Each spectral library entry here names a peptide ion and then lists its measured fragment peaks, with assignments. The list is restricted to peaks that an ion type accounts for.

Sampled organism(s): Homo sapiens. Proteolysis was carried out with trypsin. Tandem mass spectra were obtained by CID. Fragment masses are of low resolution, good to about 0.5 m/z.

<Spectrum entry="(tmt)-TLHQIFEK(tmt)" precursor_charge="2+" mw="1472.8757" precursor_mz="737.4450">
<mz>728.18 572.41 893.52 1030.60 376.29 875.60 709.44 765.56 652.41 1031.62 1098.64 822.60</mz>
<intensity>999 347 300 189 184 183 134 115 114 91 87 81</intensity>
<annotation>"precursor-H2O^2" "y7^2" "y5" "y6" "y1" "y5-H2O" "b4" "y4" "y3" "y6+i" "b7" "b5"</annotation>
</Spectrum>
Estimated confidence: firm, 99%

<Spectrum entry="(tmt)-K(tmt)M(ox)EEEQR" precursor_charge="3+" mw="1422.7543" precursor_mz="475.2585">
<mz>561.44 303.23 625.58 469.52</mz>
<intensity>999 609 399 288</intensity>
<annotation>"y4 or b5^2" "y2" "b6^2" "precursor-H2O^3"</annotation>
</Spectrum>
Estimated confidence: good, 95%

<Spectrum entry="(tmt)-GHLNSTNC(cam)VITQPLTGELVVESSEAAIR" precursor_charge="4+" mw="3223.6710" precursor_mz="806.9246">
<mz>778.09 980.23 663.50 1026.85 1132.95 714.09 1083.40 606.99 733.42 862.43 646.38 559.34 961.52 1469.70 430.31 933.78 962.53 647.45</mz>
<intensity>999 380 356 201 184 180 179 158 140 127 127 116 113 110 79 74 66 65</intensity>
<annotation>"b12^2" "y27^3" "b10^2" "b17^2" "b19^2" "b11^2" "b18^2" "b9^2" "y7" "y8" "y6" "y5" "y9" "y27^2 or b26^2" "y4" "b15^2" "y9+i" "y6+i"</annotation>
</Spectrum>
Estimated confidence: firm, 99%